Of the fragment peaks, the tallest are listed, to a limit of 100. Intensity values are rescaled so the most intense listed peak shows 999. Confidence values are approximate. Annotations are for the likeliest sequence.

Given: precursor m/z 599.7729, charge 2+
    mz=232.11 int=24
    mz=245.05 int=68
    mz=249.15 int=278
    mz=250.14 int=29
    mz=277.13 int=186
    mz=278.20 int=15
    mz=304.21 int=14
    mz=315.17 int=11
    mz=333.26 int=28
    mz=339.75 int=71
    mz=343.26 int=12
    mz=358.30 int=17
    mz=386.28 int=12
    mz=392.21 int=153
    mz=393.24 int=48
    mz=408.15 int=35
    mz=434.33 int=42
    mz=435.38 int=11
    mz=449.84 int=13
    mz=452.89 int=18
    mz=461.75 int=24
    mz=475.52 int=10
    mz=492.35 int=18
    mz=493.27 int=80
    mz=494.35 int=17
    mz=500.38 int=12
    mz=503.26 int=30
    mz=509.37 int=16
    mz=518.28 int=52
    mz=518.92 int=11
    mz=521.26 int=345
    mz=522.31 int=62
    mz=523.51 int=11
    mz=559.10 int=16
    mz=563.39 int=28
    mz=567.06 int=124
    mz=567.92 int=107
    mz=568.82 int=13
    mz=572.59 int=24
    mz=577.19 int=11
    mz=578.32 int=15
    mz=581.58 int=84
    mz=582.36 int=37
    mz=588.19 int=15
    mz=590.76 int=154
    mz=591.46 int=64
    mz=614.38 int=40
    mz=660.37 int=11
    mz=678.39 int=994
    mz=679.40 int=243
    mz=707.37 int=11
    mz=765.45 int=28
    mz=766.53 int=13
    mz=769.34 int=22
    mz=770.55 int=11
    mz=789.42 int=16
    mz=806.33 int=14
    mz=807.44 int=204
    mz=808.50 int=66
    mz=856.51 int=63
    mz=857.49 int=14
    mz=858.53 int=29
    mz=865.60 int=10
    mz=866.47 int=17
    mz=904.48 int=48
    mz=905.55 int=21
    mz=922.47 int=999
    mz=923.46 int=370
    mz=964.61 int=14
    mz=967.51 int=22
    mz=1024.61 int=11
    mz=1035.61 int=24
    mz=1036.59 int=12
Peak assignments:
mz,ion
232.11,y2
333.26,y3
434.33,y4
678.39,y6
339.75,y6^2
807.44,y7
922.47,y8
461.75,y8^2
1035.61,y9
518.28,y9^2
277.13,b2
392.21,b3
521.26,b4
765.45,b6
967.51,b8
563.39,y5-H2O
904.48,y8-H2O
503.26,b4-H2O
249.15,a2
493.27,a4
590.76,precursor-H2O^2
393.24,b3 isotope
435.38,y4 isotope
522.31,b4 isotope
679.40,y6 isotope
766.53,b6 isotope
808.50,y7 isotope
905.55,y8-H2O isotope
923.46,y8 isotope
1036.59,y9 isotope
Hits:
1. YLDEPM[+15.9949]TTGR (confident)
PTMs: oxidation on M6 | Matched intensity: 80% | Bonds covered: 7 of 9 | Observed mass: 1197.531 Da | Residues the ladder does not order: P5-M6, G9-R10

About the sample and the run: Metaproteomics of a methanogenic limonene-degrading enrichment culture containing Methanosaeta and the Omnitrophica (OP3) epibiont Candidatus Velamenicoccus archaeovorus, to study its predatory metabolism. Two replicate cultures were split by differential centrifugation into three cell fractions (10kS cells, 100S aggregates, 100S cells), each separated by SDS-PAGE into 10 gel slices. Experimental condition: run type: fraction series; organism: Methanosaeta and Candidatus Velamenicoccus archaeovorus (enrichment culture); material: cells; medium: methanogenic medium with limonene as carbon source; extract: 10 000 S pellet (10kS cells); fraction: gel slice 01. The digest was prepared with trypsin. MS/MS on LTQ Orbitrap Velos, fragmentation by CID. Fragment m/z values are accurate only to about 0.5.